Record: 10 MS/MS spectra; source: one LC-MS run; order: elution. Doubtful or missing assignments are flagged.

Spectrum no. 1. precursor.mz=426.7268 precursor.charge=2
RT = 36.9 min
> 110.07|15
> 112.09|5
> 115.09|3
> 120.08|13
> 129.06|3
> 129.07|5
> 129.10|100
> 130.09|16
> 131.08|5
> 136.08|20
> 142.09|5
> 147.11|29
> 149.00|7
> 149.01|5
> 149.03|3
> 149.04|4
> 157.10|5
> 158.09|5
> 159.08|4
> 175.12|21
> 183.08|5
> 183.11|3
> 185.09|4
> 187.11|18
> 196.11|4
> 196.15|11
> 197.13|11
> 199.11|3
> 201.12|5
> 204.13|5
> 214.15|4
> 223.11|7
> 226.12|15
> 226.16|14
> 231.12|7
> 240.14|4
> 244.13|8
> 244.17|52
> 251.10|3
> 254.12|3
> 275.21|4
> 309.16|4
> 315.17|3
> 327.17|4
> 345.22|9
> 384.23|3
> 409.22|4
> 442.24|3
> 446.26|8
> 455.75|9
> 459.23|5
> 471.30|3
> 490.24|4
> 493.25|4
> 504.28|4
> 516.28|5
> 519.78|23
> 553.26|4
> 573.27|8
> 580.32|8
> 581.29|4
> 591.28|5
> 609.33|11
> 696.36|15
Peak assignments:
- 147.11: y1 +K
- 244.17: y2 +P
- 345.22: y3 +T
- 446.26: y4 +T
- 609.33: y5 +Y
- 696.36: y6 +S
- 157.10: b1 +(+27.99)-K
- 244.13: b2 +S
- 130.09: y1-NH3
- 226.16: y2-H2O
- 226.12: b2-H2O
- 591.28: b5-H2O
- 129.10: a1
- 199.11: internal-TP
- 223.11: internal-SY-CO
- 251.10: internal-SY
- 136.08: Y immonium
Sequences that fit:
- (+27.99)-KSYTTPK, probability 90%
Modified residues: formylation on the N-terminus | Formula: C38H61N9O13 | Calculated monoisotopic mass: 851.4389 Da | Mass error: +0.2 ppm | Bond coverage: 6 of 6 | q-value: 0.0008 | Species: Homo sapiens | Order not shown by the fragments: none

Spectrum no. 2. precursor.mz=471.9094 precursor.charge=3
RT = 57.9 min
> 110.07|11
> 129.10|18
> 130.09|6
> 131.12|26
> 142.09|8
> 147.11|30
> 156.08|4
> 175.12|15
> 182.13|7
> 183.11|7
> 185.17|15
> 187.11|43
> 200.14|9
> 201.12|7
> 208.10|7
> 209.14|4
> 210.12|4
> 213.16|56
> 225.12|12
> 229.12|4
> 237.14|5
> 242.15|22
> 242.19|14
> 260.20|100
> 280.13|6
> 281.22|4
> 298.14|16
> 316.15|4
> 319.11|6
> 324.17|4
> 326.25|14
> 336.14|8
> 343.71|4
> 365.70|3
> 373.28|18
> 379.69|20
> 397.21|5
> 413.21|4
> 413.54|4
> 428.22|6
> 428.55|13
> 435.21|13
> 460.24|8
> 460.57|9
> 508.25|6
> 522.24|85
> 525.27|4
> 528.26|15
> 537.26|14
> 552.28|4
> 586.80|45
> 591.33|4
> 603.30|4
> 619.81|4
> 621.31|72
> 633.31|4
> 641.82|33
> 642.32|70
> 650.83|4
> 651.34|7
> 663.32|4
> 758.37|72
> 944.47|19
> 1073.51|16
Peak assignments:
- 175.12: y1 +R
- 336.14: y2 +C(+58.01)
- 435.21: y3 +V
- 522.24: y4 +S
- 621.31: y5 +V
- 758.37: y6 +H
- 379.69: y6++
- 944.47: y7 +K(+58.01)
- 1073.51: y8 +E
- 537.26: y8++
- 586.80: y9++ +V
- 650.83: y10++ +Q
- 242.15: b2 +IQ
- 319.11: y2-NH3
- 528.26: y8-H2O++
- 641.82: y10-H2O++
- 642.32: y10-NH3++
- 225.12: b2-NH3
- 187.11: internal-VS
- 201.12: internal-VE-CO
- 209.14: internal-HV-CO
- 229.12: internal-VE
- 237.14: internal-HV
- 298.14: internal-EK(+58.01)-H2O
- 316.15: internal-EK(+58.01)
- 324.17: internal-K(+58.01)H
- 552.28: internal-VEK(+58.01)H
- 110.07: H immonium
Sequences that fit:
- IQVEK(+58.01)HVSVC(+58.01)R, probability 75%

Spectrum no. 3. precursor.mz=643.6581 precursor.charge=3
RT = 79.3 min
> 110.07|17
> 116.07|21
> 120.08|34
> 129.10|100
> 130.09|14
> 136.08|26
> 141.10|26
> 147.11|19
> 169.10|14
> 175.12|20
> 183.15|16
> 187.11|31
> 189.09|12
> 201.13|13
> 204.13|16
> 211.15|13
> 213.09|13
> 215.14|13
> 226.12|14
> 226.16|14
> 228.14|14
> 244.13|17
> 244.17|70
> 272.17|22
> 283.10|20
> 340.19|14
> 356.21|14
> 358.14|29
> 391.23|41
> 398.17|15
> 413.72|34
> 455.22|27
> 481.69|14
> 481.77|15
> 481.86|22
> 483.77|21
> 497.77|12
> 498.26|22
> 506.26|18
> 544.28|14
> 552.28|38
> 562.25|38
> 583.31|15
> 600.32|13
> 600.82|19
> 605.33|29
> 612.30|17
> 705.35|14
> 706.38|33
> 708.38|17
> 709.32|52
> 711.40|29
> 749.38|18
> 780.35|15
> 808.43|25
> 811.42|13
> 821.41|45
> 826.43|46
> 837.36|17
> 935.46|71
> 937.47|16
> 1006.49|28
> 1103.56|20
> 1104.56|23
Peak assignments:
- 147.11: y1 +K
- 244.17: y2 +P
- 391.23: y3 +F
- 506.26: y4 +D
- 605.33: y5 +V
- 706.38: y6 +T
- 821.41: y7 +D
- 935.46: y8 +N
- 1006.49: y9 +A
- 552.28: y10++ +P
- 244.13: b2 +GK(+58.01)
- 711.40: b6
- 356.21: b6++
- 826.43: b7 +D
- 413.72: b7++
- 497.77: b9++ +PA
- 612.30: b11++ +ND
- 129.10: y1-H2O
- 130.09: y1-NH3
- 226.16: y2-H2O
- 226.12: b2-H2O
- 808.43: b7-H2O
- 141.10: internal-PA-CO
- 169.10: internal-PA
- 183.15: internal-PI-CO
- 201.13: internal-TV
- 211.15: internal-PI
- 213.09: internal-DP
- 340.19: internal-PIE
- 398.17: internal-DPAN
- 455.22: internal-PIED
- 120.08: F immonium
Sequences that fit:
- GK(+58.01)KPIEDPANDTVDFPK, probability 60%
- GKK(+58.01)PIEDPANDTVDFPK, probability 10%

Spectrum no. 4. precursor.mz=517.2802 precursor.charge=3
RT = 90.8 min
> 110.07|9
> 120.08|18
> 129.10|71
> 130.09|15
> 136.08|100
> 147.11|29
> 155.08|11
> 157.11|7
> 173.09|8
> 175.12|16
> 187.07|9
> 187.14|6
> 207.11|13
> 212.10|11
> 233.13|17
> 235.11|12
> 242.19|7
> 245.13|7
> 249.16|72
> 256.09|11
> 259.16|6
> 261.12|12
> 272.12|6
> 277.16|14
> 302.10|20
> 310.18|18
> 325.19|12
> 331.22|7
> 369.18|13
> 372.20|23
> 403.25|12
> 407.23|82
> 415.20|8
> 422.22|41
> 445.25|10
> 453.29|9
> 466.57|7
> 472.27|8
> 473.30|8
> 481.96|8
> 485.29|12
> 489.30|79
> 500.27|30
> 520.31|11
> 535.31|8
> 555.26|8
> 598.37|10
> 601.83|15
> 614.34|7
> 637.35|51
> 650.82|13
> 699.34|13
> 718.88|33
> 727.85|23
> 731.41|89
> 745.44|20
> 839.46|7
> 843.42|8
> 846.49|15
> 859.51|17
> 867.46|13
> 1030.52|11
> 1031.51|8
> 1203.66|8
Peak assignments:
- 147.11: y1 +K
- 310.18: y2 +Y
- 407.23: y3 +P
- 731.41: y6 +PNI
- 859.51: y7 +K
- 601.83: y10++ +DS(+27.99)L
- 637.35: y11++ +A
- 718.88: y12++ +Y
- 277.16: b2 +IY
- 1030.52: b9
- 129.10: y1-H2O
- 130.09: y1-NH3
- 535.31: y9-H2O++
- 249.16: a2
- 187.07: internal-AD
- 207.11: internal-YA-CO
- 212.10: internal-PN
- 233.13: internal-PY-CO
- 235.11: internal-YA
- 242.19: internal-LK
- 261.12: internal-PY
- 302.10: internal-ADS(+27.99)
- 325.19: internal-PNI
- 453.29: internal-LKPN
- 136.08: Y immonium
Sequences that fit:
- IYADS(+27.99)LKPNIPYK, probability 85%
Modified residues: formylation on S5 | Formula: C73H112N16O21 | Calculated monoisotopic mass: 1548.8188 Da | Mass error: -0.0 ppm | Bond coverage: 9 of 12 | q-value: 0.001 | Species: Homo sapiens | Order not shown by the fragments: D4-L6, P8-N9

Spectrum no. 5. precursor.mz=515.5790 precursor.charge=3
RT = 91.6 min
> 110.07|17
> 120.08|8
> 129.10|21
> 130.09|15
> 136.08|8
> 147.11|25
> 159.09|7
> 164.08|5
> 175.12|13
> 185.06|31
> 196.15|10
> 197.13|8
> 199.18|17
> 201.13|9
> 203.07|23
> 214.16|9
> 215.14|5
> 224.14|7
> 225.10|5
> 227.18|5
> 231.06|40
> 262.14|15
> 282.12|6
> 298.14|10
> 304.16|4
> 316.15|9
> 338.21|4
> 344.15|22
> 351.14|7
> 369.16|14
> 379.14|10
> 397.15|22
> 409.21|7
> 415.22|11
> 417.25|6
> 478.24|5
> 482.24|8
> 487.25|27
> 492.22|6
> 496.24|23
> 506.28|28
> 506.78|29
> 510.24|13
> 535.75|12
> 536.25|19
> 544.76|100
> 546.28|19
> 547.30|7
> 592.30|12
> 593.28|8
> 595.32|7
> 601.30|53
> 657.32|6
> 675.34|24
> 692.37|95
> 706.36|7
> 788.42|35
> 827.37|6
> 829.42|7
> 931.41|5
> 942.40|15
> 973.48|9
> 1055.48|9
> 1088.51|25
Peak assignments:
- 147.11: y1 +K
- 262.14: y2 +D
- 409.21: y3 +F
- 496.24: y4 +S
- 595.32: y5 +V
- 692.37: y6 +P
- 829.42: y7 +H
- 415.22: y7++
- 973.48: y9 +GS
- 487.25: y9++
- 1088.51: y10 +N(+0.98)
- 544.76: y10++
- 601.30: y11++ +L
- 231.06: b2 +DD
- 344.15: b3 +I
- 129.10: y1-H2O
- 130.09: y1-NH3
- 675.34: y6-NH3
- 478.24: y9-H2O++
- 535.75: y10-H2O++
- 536.25: y10-NH3++
- 592.30: y11-H2O++
- 706.36: y13-H2O++
- 203.07: a2
- 316.15: a3
- 197.13: internal-PV
- 199.18: internal-IL-CO
- 225.10: internal-SH
- 227.18: internal-IL
- 282.12: internal-GSH
- 397.15: internal-N(+0.98)GSH
- 110.07: H immonium
- 120.08: F immonium
Sequences that fit:
- DDILN(+0.98)GSHPVSFDK, probability 99%
Modified residues: deamidation on N5 | Formula: C67H101N17O25 | Calculated monoisotopic mass: 1543.7155 Da | Mass error: -0.2 ppm | Bond coverage: 11 of 13 | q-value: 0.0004 | Species: Homo sapiens | Order not shown by the fragments: G6-S7

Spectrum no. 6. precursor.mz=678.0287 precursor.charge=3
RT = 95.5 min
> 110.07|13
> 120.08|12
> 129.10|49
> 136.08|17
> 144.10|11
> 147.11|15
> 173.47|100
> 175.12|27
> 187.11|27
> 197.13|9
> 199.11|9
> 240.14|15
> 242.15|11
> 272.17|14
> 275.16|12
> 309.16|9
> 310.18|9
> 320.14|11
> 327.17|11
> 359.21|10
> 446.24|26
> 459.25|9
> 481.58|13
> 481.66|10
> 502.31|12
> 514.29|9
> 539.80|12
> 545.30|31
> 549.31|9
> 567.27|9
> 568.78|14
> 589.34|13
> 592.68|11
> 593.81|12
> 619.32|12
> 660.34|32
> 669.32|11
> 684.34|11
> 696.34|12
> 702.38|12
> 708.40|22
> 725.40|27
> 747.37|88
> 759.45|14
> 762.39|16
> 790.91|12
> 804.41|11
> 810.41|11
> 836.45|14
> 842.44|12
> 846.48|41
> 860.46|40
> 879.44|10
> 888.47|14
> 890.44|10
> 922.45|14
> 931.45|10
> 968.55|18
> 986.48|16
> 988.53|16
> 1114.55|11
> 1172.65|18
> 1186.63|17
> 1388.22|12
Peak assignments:
- 175.12: y1 +R
- 272.17: y2 +P
- 359.21: y3 +S
- 446.24: y4 +S
- 545.30: y5 +V
- 660.34: y6 +D
- 747.37: y7 +S
- 860.46: y8 +L
- 988.53: y9 +Q
- 1186.63: y11 +PT
- 593.81: y11++
- 790.91: y15++
- 549.31: b5
- 275.16: b5++
- 759.45: b7 +PI
- 846.48: b8 +S
- 1172.65: b11 +PTQ
- 842.44: y8-H2O
- 879.44: y17-NH3++
- 240.14: b2-H2O
- 309.16: internal-PTQ-H2O
- 327.17: internal-PTQ
- 502.31: internal-PPPPI
- 589.34: internal-PPPPIS
Sequences that fit:
- K(+58.01)APPPPISPTQLSDVSSPR, probability 70%

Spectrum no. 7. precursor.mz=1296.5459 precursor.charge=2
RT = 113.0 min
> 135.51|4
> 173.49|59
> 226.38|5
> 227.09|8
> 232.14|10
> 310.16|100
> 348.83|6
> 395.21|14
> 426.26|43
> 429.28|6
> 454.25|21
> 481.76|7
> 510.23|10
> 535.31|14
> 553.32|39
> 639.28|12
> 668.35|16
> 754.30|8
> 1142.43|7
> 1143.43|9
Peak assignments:
- 232.14: y2 +GR
- 395.21: y3 +Y
- 510.23: y4 +D
- 639.28: y5 +E
- 754.30: y6 +D
- 1142.43: y10
- 454.25: b2 +K(+226.08)V
- 553.32: b3 +V
- 668.35: b4 +D
- 535.31: b3-H2O
- 426.26: a2
- 1143.43: y10 13C
Sequences that fit:
- K(+226.08)VVDYSQFQESDDADEDYGR, probability 40%

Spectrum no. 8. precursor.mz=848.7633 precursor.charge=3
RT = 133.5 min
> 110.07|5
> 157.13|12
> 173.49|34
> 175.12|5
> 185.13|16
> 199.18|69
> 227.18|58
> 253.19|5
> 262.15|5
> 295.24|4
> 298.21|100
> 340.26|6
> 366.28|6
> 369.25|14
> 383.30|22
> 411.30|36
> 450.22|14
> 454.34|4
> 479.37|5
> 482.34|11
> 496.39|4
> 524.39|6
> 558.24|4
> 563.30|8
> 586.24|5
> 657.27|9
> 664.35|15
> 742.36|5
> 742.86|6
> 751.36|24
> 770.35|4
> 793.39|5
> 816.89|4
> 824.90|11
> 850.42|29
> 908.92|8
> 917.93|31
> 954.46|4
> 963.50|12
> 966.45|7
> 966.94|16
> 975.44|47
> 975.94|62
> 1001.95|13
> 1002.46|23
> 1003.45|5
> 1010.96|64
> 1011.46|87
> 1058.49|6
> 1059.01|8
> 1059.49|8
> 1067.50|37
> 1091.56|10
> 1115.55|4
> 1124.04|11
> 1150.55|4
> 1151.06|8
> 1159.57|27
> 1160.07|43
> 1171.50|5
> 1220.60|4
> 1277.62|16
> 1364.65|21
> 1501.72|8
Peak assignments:
- 175.12: y1 +R
- 262.15: y2 +S
- 450.22: y4 +GM
- 563.30: y5 +L
- 664.35: y6 +T
- 793.39: y7 +E
- 850.42: y8 +G
- 963.50: y9 +L
- 1091.56: y10 +Q
- 1220.60: y11 +E
- 1277.62: y12 +G
- 1364.65: y13 +S
- 1501.72: y14 +H
- 751.36: y14++
- 824.90: y15++ +F
- 917.93: y17++ +GE
- 975.44: y18++ +N(+0.98)
- 1010.96: y19++ +A
- 1067.50: y20++ +L
- 1124.04: y21++ +L
- 1159.57: y22++ +A
- 227.18: b2 +LI
- 298.21: b3 +A
- 411.30: b4 +L
- 524.39: b5 +L
- 742.36: y14-H2O++
- 908.92: y17-H2O++
- 966.45: y18-H2O++
- 966.94: y18-NH3++
- 1001.95: y19-H2O++
- 1002.46: y19-NH3++
- 1150.55: y22-H2O++
- 1151.06: y22-NH3++
- 199.18: a2
- 383.30: a4
- 496.39: a5
- 157.13: internal-IA-CO
- 185.13: internal-IA
- 369.25: internal-ALLA
- 110.07: H immonium
- 742.86: y14-H2O++ 13C
- 975.94: y18++ 13C
- 1011.46: y19++ 13C
- 1160.07: y22++ 13C
Sequences that fit:
- LIALLAN(+0.98)GEFHSGEQLGETLGMSR, probability 99%
Modified residues: deamidation on N7 | Formula: C110H178N30O37S | Calculated monoisotopic mass: 2543.2690 Da | Mass error: -0.4 ppm | Bond coverage: 20 of 23 | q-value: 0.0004 | Species: Escherichia coli | Order not shown by the fragments: G8-E9, G21-M22

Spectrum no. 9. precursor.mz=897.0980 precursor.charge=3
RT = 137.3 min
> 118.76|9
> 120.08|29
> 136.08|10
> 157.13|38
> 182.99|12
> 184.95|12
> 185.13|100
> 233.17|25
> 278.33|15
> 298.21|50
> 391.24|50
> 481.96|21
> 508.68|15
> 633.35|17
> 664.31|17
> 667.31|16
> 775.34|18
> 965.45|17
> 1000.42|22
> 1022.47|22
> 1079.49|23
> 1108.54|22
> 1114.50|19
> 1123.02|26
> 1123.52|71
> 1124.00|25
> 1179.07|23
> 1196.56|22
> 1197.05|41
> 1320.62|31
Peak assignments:
- 391.24: y3 +PFK
- 1108.54: y9
- 1320.62: y11 +PD
- 965.45: y16++
- 1022.47: y17++ +N
- 1079.49: y18++ +N
- 1123.02: y19++ +S
- 1196.56: y20++ +F
- 185.13: b2 +AL
- 298.21: b3 +L
- 1114.50: y19-NH3++
- 157.13: a2
- 120.08: F immonium
Sequences that fit:
- ALLFSNNTQ(+0.98)ELHPDPFQTEDPFK, probability 40%
- ALLFSNN(+0.98)TQELHPDPFQTEDPFK, probability 40%
- ALLFSN(+0.98)NTQELHPDPFQTEDPFK, probability 10%
Species: Homo sapiens

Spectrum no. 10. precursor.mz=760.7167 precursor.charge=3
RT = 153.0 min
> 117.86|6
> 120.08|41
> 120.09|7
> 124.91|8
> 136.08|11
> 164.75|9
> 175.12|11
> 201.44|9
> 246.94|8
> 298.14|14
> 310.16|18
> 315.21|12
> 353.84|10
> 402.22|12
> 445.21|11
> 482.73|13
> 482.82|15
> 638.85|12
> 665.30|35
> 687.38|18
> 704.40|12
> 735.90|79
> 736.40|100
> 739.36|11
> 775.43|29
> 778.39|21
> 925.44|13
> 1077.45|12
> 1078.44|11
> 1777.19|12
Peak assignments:
- 175.12: y1 +R
- 704.40: y6
- 775.43: y7 +A
- 638.85: y9++ +FK(+226.08)
- 687.38: y10++ +P
- 735.90: y11++ +P
- 298.14: b3-H2O
- 445.21: b4-H2O
- 120.08: F immonium
- 736.40: y11++ 13C
Sequences that fit:
- ESVFFAEPPFK(+226.08)AEISSIR, probability 40%

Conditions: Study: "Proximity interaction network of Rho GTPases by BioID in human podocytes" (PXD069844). In terms of species, the sample is from Homo sapiens. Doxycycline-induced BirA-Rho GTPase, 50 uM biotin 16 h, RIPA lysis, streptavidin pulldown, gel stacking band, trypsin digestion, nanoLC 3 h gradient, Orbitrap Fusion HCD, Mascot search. Protein cleavage by trypsin. What were the spectra measured on? Orbitrap Fusion.